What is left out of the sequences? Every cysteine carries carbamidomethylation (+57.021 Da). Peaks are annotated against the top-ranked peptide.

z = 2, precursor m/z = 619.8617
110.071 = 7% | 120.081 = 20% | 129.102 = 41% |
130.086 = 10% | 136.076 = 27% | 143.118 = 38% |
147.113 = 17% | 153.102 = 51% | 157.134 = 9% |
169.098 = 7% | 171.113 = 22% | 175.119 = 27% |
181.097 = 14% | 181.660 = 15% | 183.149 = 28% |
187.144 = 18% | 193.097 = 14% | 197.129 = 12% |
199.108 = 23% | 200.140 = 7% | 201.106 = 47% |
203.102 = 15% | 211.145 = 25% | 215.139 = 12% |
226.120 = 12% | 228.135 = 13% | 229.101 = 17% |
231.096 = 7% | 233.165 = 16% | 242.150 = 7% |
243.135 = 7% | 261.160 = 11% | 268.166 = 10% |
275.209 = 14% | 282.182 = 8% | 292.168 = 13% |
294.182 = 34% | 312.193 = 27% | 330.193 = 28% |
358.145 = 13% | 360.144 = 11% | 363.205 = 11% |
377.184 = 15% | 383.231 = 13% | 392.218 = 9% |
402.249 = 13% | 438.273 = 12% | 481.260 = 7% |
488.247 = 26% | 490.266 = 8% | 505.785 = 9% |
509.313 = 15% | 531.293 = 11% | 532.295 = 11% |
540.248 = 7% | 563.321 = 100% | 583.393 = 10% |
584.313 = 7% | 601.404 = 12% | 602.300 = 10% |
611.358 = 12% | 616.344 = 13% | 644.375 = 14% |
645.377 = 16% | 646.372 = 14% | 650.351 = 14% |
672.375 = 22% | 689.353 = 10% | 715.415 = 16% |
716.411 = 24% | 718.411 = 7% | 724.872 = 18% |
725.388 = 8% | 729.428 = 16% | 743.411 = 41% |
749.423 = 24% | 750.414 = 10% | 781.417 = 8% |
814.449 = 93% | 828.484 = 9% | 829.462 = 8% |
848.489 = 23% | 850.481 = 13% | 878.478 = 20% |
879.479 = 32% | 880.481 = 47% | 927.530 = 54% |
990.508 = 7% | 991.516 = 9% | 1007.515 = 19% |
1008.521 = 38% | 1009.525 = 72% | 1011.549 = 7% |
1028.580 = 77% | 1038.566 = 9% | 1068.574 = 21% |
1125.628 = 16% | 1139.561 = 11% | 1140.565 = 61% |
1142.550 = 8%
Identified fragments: 147.113 = y(1) +K | 275.209 = y(2) +K | 438.273 = y(3) +Y | 509.313 = y(4) +A | 672.375 = y(5) +Y | 743.411 = y(6) +A | 814.449 = y(7) +A | 927.530 = y(8) +I | 1028.580 = y(9) +T | 1125.628 = y(10) +P | 563.321 = y(10)++ | 211.145 = b(2) +LP | 312.193 = b(3) +T | 129.102 = y(1)-H2O | 130.086 = y(1)-NH3 | 1011.549 = y(9)-NH3 | 505.785 = y(9)-H2O++ | 294.182 = b(3)-H2O | 183.149 = a(2) | 363.205 = int. AYK | 377.184 = int. AAYA | 383.231 = int. PTIA | 136.076 = immonium Y
Putative IDs:
- LPTIAAYAYKK | confident
PTMs: none
Formula: C60H95N13O15
Mass error: +1.4 ppm
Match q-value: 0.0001
From protein: Citrate synthase 1 (gltA2, P9WPD5)
Species: Mycobacterium tuberculosis
Observed mass: 1237.709 Da
Order not shown by the fragments: none
Another precursor seems to contribute: GIGYVVDLQFK [z=2] - 171.113 = b(2) | 228.135 = b(3) | 490.266 = b(5) | 650.351 = y(5) | 749.423 = y(6) | 848.489 = y(7) | 1068.574 = y(9)

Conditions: organism=Mycobacterium tuberculosis H37Rv. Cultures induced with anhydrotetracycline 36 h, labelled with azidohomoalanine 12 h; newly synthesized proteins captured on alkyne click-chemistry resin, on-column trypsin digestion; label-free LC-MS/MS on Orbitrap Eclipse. The digesting enzyme was trypsin. The instrument was Orbitrap Eclipse.